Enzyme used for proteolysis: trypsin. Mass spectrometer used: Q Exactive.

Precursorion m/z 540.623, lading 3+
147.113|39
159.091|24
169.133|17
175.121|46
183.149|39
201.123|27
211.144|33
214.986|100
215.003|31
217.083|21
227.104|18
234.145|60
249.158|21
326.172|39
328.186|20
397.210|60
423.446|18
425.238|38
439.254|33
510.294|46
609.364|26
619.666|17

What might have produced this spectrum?
IPLDVAEGDTVIYSK
Probability: 0.99

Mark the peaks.
147.113 y1, 183.149 a2, 201.123 int. TV, 211.144 b2, 217.083 int. DT, 234.145 y2, 326.172 int. PLD, 328.186 int. LDV, 397.210 y3, 425.238 int. PLDV, 439.254 b4, 510.294 y4, 609.364 b6